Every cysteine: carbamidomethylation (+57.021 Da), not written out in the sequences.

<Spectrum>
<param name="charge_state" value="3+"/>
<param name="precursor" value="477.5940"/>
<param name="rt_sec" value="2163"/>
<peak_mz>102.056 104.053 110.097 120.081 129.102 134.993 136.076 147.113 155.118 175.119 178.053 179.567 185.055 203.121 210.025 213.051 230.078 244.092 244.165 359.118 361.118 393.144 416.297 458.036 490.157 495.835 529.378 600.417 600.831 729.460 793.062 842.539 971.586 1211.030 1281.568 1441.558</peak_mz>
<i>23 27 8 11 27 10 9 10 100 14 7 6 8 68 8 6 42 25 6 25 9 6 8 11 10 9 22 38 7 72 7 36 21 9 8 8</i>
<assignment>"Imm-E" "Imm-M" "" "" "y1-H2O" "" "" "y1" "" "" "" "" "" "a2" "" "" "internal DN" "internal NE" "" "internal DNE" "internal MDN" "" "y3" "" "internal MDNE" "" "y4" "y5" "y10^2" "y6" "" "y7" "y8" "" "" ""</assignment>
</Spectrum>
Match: VMDNELEALRLK
ID confidence: 0.99
Formula: C61H107N17O20S
Calculated monoisotopic mass: 1429.7599 Da
Mass error: +0.2 ppm
Cleavages seen: 8 of 11
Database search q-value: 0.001
Source protein: Periplakin isoform X1 (LOC106596322, A0ABM3EL59)
Precursor neutral mass: 1429.760 Da

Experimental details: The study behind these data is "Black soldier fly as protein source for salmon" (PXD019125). The sample was taken from Salmo salar. The study tested how diets with graded levels of black soldier fly larvae meal or paste, replacing part of the protein of a fishmeal and plant protein control diet, affect gut health, immune response and the skin mucus proteome of pre-smolt Atlantic salmon. Seven diets (two controls, three larvae meal levels, two larvae paste levels) were fed to triplicate tanks for seven weeks, and skin mucus from three fish per diet was analysed by label-free proteomics. The sample: material: skin mucus; time: 7 weeks of feeding. Protein digestion was performed with trypsin. Fragmentation was carried out by HCD, with Q Exactive as the instrument.